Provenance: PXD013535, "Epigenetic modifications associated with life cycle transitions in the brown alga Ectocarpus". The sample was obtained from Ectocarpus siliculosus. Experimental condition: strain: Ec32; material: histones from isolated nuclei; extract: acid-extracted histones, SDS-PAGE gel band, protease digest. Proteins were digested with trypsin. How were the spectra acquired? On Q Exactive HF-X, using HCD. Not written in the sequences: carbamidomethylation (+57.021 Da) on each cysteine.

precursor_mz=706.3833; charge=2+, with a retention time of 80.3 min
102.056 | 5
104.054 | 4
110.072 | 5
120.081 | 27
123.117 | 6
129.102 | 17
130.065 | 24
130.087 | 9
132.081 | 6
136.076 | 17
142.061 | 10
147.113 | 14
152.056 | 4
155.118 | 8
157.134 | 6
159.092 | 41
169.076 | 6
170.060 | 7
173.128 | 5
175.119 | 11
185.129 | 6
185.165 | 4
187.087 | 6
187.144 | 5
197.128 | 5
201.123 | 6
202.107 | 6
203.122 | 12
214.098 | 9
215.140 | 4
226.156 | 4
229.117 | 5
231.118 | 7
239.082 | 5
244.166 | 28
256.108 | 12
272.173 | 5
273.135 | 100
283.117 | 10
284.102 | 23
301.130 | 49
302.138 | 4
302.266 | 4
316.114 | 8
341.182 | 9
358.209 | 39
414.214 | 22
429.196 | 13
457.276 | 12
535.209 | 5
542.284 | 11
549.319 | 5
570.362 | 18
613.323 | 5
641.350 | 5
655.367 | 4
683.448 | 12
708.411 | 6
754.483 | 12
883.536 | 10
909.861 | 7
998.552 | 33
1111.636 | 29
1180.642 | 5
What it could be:
#1 NWLDEAILVNPK, 0.99
Modified residues: none; Molecular formula: C65H102N16O19; Backbone bonds with an ion: 9 of 11; From protein: Peptide deformylase (Esi_0060_0046, D8LQR4); Observed mass: 1410.752 Da
Peak labels: imm E = 102.056 | y1-18 = 129.102 | y1-17 = 130.087 | y1 = 147.113 | int(AI-28) = 157.134 | imm W = 159.092 | int(AI) = 185.129 | int(LD-28) = 201.123 | y2-18 = 226.156 | int(LD) = 229.117 | y2 = 244.166 | a2 = 273.135 | b2-18 = 283.117 | b2-17 = 284.102 | b2 = 301.130 | int(DEA) = 316.114 | y3-17 = 341.182 | y3 = 358.209 | b3 = 414.214 | int(LDEA) = 429.196 | y4 = 457.276 | y5 = 570.362 | y6 = 683.448 | y7 = 754.483 | y9 = 998.552 | y10 = 1111.636